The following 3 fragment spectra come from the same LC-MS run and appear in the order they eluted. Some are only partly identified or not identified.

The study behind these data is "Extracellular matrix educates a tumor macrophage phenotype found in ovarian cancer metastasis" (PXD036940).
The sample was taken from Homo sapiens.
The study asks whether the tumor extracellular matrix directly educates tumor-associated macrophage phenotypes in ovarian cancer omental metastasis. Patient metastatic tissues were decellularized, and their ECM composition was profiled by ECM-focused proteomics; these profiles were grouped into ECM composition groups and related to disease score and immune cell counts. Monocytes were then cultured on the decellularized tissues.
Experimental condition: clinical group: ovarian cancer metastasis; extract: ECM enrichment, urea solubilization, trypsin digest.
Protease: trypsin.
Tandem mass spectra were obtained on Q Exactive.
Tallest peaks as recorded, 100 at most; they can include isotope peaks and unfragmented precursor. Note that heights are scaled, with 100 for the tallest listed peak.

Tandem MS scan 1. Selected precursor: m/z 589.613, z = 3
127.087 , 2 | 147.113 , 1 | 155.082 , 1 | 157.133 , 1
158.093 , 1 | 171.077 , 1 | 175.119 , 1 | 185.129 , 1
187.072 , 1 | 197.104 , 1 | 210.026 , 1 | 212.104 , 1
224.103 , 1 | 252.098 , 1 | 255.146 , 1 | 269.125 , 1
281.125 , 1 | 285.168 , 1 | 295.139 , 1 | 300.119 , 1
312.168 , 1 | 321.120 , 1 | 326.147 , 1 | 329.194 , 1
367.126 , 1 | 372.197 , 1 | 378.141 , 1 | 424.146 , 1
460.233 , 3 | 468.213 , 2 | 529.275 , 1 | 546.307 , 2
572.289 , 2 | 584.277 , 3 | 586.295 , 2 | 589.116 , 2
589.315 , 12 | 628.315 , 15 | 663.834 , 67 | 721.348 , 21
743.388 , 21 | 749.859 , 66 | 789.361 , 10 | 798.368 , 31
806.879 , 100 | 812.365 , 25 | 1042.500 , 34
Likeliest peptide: GPNGDAGRP[Oxidation]GEP[Oxidation]GLMGPR
Assignment confidence: very weak, 35%
Fragment ions: 127.087 a2; 155.082 b2; 158.093 y1-NH3; 171.077 P[Oxidation]G internal; 175.119 y1; 187.072 DA internal; 212.104 PN internal; 252.098 b3-NH3; 255.146 y2-NH3; 269.125 b3; 285.168 AGR internal; 300.119 P[Oxidation]GE internal; 312.168 y3-NH3; 326.147 b4; 329.194 y3; 372.197 y7^2+; 424.146 b5-NH3; 460.233 y4; 628.315 y12^2+; 663.834 y13^2+; 721.348 y14^2+; 743.388 y7; 749.859 y15^2+; 798.368 y16-NH3^2+; 806.879 y16^2+; 1042.500 y10

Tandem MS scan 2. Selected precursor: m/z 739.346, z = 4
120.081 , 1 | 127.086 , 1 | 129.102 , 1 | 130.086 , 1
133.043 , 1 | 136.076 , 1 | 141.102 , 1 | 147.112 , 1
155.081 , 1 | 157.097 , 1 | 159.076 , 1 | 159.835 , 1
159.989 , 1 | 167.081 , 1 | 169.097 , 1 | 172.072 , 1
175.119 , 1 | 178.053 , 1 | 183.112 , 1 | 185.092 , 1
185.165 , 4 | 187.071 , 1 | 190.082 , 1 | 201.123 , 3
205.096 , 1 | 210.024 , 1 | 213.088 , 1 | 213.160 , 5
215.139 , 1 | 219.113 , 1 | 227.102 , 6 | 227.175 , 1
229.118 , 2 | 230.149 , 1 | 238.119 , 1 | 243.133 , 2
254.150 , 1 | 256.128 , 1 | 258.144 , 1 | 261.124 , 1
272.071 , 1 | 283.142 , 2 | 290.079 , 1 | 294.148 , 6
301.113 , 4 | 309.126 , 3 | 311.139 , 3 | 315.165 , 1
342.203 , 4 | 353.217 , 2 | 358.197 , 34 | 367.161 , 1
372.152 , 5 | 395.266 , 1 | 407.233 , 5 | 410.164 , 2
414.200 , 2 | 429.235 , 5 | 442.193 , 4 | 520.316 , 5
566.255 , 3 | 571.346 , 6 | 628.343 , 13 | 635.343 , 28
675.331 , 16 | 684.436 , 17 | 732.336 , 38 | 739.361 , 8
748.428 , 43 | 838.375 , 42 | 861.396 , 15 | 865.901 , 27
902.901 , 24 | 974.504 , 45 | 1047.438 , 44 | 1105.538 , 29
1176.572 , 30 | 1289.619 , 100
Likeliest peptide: GPEGPQGPP[Oxidation]GHQGPPGPDEC[Carbamidomethyl]EILDIIM[Oxidation]K
Assignment confidence: very weak, 20%
Lower-ranked matches: GPEGPQGPPGHQGPP[Oxidation]GPDEC[Carbamidomethyl]EILDIIM[Oxidation]K - very weak, 15%
Fragment ions (first sequence): 127.086 a2; 129.102 y1-H2O; 130.086 y1-NH3; 133.043 C(cam) immonium; 147.112 y1; 155.081 b2; 230.149 y2-CH4SO; 256.128 a3; 283.142 GPQ internal; 294.148 y2; 342.203 ILD internal; 367.161 PGPD internal; 407.233 y3; 520.316 y4; 566.255 b6; 571.346 y5-CH4SO; 635.343 y5; 732.336 b16^2+; 748.428 y6; 838.375 b18^2+; 902.901 b19^2+; 1047.438 b21^2+

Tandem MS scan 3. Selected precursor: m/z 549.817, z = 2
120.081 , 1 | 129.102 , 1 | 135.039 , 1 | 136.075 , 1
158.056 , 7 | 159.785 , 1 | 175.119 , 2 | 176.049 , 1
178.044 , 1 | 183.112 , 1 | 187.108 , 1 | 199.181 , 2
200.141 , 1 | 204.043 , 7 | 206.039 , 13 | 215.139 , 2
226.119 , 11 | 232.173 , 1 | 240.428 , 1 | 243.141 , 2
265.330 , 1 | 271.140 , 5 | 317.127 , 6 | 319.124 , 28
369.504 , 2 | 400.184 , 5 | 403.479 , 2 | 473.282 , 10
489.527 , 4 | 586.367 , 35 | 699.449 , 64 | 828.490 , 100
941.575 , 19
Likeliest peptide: VNGELIAVQR
Assignment confidence: very strong, 98%
Fragment ions: 175.119 y1; 271.140 b3; 400.184 b4; 473.282 y4; 586.367 y5; 699.449 y6; 828.490 y7